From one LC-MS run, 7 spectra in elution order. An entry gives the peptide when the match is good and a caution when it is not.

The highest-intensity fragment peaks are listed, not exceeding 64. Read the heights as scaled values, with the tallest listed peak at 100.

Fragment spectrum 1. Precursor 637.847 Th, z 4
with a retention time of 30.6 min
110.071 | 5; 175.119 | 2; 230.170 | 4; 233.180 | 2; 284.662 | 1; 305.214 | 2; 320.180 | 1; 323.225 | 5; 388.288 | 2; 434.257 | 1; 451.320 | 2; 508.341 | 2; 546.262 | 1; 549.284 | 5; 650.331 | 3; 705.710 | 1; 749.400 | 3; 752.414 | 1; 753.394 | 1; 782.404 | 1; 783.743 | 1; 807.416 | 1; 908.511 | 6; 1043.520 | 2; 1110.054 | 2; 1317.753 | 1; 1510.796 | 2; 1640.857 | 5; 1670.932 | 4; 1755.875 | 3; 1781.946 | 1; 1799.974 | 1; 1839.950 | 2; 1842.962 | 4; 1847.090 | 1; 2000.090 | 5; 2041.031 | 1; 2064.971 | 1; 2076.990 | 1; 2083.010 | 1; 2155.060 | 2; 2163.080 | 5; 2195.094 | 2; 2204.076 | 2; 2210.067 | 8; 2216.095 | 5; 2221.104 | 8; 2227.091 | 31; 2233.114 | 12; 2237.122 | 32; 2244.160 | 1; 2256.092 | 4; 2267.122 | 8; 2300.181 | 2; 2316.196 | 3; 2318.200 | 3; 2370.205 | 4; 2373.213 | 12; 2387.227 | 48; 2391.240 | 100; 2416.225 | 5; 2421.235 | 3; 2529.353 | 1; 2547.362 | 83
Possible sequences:
* (tmtpro)-EDTVETNK(tmtpro)DRDEGK(tmtpro): probable
Modifications: a TMTpro tag on the N-terminus, a TMTpro tag on K8 and a TMTpro tag on K14 | Protein match: Zinc finger protein 318 (Zfp318, F1M0H0)
Peak labels: 305.214 -> intact tag, 434.257 -> b1, 451.320 -> y1, 508.341 -> y2, 549.284 -> b2, 650.331 -> b3, 705.710 -> y13 3+, 749.400 -> b4, 752.414 -> y4, 908.511 -> y5, 1640.857 -> b9, 1670.932 -> y9, 1799.974 -> y10, 2000.090 -> y12, 2041.031 -> b12

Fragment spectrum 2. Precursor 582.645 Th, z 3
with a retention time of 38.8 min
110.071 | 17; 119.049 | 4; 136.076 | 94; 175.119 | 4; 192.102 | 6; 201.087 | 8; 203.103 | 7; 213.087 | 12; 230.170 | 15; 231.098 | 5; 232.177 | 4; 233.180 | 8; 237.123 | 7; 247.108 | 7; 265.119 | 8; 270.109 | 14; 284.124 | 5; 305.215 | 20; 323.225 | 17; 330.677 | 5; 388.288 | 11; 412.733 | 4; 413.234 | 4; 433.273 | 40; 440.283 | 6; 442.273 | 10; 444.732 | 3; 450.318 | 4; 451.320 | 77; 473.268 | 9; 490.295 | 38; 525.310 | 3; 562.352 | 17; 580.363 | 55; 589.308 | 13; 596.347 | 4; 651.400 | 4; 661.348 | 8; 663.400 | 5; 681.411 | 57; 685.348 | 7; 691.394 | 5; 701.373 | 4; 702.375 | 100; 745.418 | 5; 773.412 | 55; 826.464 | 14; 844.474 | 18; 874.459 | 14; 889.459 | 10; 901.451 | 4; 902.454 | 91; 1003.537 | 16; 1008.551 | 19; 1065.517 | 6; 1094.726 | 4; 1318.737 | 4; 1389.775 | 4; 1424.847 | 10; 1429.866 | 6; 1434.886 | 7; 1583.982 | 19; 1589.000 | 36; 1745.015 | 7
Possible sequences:
* (tmtpro)-QGPDAEYTEK(tmtpro): secure
Modifications: a TMTpro tag on the N-terminus and a TMTpro tag on K10 | Protein match: Ephrin type-B receptor 3 (Ephb3, A6JS76)
Peak labels: 136.076 -> immonium Y, 201.087 -> AE internal, 203.103 -> TE-CO internal, 213.087 -> PD internal, 231.098 -> TE internal, 237.123 -> YT-CO internal, 247.108 -> YT-H2O internal, 265.119 -> YT internal, 270.109 -> GPD internal, 284.124 -> PDA internal, 305.215 -> intact tag, 433.273 -> b1, 451.320 -> y1, 473.268 -> b2-NH3, 490.295 -> b2, 562.352 -> y2-H2O, 580.363 -> y2, 663.400 -> y3-H2O, 681.411 -> y3, 685.348 -> b4-NH3, 702.375 -> b4, 745.418 -> a5, 773.412 -> b5, 826.464 -> y4-H2O, 844.474 -> y4, 874.459 -> a6, 902.454 -> b6, 1065.517 -> b7

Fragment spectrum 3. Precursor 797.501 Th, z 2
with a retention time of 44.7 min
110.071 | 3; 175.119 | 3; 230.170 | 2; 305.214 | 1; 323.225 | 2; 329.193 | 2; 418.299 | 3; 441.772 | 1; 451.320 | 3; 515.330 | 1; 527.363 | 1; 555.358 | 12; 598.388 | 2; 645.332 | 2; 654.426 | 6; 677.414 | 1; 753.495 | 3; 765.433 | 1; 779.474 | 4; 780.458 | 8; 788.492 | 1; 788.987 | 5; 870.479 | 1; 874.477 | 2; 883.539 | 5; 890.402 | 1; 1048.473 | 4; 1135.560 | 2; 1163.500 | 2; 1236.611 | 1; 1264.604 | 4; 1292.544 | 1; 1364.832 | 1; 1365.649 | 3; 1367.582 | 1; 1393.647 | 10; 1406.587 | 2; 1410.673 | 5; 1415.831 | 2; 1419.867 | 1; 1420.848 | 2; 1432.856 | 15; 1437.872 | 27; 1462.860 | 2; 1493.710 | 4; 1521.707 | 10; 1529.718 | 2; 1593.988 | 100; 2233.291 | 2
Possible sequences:
* (tmtpro)-LHRERFK(tmtpro): favoured
Peak labels: 110.071 -> immonium H, 305.214 -> intact tag, 418.299 -> b1, 451.320 -> y1, 527.363 -> a2, 555.358 -> b2, 598.388 -> y2, 788.492 -> prec-H2O 2+, 788.987 -> prec-NH3 2+, 883.539 -> y4, 1593.988 -> prec

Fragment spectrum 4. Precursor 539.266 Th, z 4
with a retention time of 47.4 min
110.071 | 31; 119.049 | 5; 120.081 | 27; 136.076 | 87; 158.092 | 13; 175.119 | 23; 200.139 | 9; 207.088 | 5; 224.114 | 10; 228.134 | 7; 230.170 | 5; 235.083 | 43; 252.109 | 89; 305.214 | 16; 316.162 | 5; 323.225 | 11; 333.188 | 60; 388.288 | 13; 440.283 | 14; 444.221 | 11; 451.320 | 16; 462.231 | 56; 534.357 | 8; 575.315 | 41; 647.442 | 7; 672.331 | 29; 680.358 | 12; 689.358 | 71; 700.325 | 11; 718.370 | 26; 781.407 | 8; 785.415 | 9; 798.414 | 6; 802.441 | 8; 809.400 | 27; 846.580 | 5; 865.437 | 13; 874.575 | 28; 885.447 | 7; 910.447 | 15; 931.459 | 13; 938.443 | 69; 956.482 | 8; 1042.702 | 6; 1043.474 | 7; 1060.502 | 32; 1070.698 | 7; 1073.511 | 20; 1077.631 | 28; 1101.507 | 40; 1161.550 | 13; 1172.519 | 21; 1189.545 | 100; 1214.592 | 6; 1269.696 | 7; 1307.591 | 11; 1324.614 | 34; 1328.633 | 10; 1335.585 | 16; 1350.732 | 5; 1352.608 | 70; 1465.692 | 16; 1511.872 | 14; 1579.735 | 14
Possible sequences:
* (tmtpro)-NHPDYEEYINLEGTR: secure
Modifications: a TMTpro tag on the N-terminus | Protein match: Rho GTPase-activating protein 5 (Arhgap5, A6HBI5)
Peak labels: 110.071 -> immonium H, 136.076 -> immonium Y, 158.092 -> y1-NH3, 175.119 -> y1, 200.139 -> IN-CO internal, 228.134 -> IN internal, 305.214 -> intact tag, 316.162 -> y3-NH3, 333.188 -> y3, 444.221 -> y4-H2O, 462.231 -> y4, 575.315 -> y5, 672.331 -> y6-NH3, 689.358 -> y6, 785.415 -> y7-NH3, 802.441 -> y7, 931.459 -> b5, 1043.474 -> b6-NH3, 1060.502 -> b6, 1161.550 -> a7, 1172.519 -> b7-NH3, 1189.545 -> b7, 1324.614 -> a8, 1335.585 -> b8-NH3, 1352.608 -> b8, 1465.692 -> b9, 1579.735 -> b10

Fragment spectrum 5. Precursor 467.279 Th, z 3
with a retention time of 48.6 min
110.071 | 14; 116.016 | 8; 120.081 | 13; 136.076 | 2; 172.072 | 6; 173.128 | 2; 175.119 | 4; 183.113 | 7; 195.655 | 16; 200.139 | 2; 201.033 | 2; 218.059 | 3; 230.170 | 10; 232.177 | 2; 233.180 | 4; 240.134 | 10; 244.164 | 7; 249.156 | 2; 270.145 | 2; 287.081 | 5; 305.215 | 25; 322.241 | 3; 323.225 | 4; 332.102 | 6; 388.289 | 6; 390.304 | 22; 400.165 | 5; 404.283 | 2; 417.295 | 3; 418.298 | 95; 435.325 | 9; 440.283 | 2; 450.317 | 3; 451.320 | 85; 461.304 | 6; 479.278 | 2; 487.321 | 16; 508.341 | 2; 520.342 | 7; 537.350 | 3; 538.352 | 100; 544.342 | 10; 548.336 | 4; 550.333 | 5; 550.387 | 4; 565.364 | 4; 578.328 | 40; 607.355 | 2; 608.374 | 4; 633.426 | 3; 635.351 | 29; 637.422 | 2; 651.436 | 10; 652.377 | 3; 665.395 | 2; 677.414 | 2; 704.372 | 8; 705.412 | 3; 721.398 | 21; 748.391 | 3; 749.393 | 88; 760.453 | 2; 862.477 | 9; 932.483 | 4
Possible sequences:
* (tmtpro)-IC(cam)GNLSK(tmtpro): secure
Modifications: a TMTpro tag on the N-terminus, carbamidomethylation on C2 and a TMTpro tag on K7 | Protein match: Vitamin D-binding protein (Gc, P04276)
Peak labels: 172.072 -> GN internal, 218.059 -> C(cam)G internal, 305.215 -> intact tag, 332.102 -> C(cam)GN internal, 390.304 -> a1, 418.298 -> b1, 451.320 -> y1, 520.342 -> y2-H2O, 538.352 -> y2, 550.333 -> a2, 578.328 -> b2, 607.355 -> a3, 633.426 -> y3-H2O, 635.351 -> b3, 651.436 -> y3, 721.398 -> a4, 749.393 -> b4, 862.477 -> b5, 932.483 -> b6-NH3

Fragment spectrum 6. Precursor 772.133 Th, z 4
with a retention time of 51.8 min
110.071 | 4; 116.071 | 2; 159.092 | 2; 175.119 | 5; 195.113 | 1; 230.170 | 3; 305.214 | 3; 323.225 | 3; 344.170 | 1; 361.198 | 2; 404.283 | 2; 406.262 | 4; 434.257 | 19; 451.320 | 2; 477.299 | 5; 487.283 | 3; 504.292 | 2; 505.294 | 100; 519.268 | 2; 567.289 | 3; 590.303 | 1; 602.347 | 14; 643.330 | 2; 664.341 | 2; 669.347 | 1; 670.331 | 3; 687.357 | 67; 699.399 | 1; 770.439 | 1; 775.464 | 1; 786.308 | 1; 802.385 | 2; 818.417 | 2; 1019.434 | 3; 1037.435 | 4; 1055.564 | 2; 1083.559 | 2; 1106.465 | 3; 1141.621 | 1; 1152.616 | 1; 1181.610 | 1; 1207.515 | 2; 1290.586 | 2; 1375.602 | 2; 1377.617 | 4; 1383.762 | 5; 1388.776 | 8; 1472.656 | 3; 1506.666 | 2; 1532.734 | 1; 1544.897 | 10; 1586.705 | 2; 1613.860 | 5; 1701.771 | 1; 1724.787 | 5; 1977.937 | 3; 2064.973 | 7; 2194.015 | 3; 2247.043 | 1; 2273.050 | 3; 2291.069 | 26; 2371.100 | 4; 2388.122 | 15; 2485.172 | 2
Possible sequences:
* (tmtpro)-EAPPPPESPRPPGPPATSGC(cam)DPAGTWR: secure
Modifications: a TMTpro tag on the N-terminus and carbamidomethylation on C20
Peak labels: 159.092 -> immonium W, 175.119 -> y1, 195.113 -> PP internal, 305.214 -> intact tag, 344.170 -> y2-NH3, 361.198 -> y2, 406.262 -> a1, 434.257 -> b1, 477.299 -> a2, 487.283 -> b2-H2O, 505.294 -> b2, 519.268 -> y4, 567.289 -> PESPR internal, 590.303 -> y5, 602.347 -> b3, 664.341 -> PPESPR internal, 669.347 -> y6-H2O, 670.331 -> y6-NH3, 687.357 -> y6, 699.399 -> b4, 802.385 -> y7, 1019.434 -> y9, 1106.465 -> y10, 1207.515 -> y11, 1375.602 -> y13, 1472.656 -> y14, 1613.860 -> b13, 2273.050 -> y22-NH3

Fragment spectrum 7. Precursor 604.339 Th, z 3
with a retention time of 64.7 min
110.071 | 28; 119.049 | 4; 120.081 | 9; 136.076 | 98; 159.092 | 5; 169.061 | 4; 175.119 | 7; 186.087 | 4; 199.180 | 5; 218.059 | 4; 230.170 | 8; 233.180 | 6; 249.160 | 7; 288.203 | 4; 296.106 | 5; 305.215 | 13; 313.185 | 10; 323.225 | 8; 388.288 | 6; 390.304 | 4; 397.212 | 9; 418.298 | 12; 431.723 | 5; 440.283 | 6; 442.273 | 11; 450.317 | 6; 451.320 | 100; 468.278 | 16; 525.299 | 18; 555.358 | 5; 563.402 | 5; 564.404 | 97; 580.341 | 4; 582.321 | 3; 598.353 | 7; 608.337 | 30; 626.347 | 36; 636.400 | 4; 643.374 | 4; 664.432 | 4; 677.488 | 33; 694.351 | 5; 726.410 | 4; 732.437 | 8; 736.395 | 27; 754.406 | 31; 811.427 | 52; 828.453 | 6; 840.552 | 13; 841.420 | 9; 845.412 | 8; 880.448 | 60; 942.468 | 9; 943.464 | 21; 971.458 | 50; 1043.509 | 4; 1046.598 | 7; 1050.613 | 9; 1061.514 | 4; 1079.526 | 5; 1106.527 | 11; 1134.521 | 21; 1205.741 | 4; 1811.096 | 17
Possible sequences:
* (tmtpro)-YGTQGC(cam)YLLK(tmtpro): secure
Modifications: a TMTpro tag on the N-terminus, carbamidomethylation on C6 and a TMTpro tag on K10 | Protein match: Trafficking protein particle complex subunit 8 (Trappc8, F1M9W9)
Peak labels: 136.076 -> immonium Y, 186.087 -> QG internal, 218.059 -> GC(cam) internal, 305.215 -> intact tag, 440.283 -> a1, 451.320 -> y1, 468.278 -> b1, 525.299 -> b2, 564.404 -> y2, 598.353 -> a3, 608.337 -> b3-H2O, 626.347 -> b3, 677.488 -> y3, 726.410 -> a4, 736.395 -> b4-H2O, 754.406 -> b4, 811.427 -> b5, 840.552 -> y4, 943.464 -> a6, 971.458 -> b6, 1106.527 -> a7, 1134.521 -> b7

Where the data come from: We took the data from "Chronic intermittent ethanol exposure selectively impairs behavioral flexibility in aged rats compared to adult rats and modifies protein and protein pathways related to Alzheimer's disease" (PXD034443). The biological material was derived from Rattus norvegicus. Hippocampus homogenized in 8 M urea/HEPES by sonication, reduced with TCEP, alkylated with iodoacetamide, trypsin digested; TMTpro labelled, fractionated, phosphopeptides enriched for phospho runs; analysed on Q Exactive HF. Sample details: material: hippocampus; time: young adult (8 weeks old at start); tmt mix: ethanol gavage and water gavage rats; fraction: 13. The peptides result from digestion with trypsin. Spectrometer: Q Exactive HF.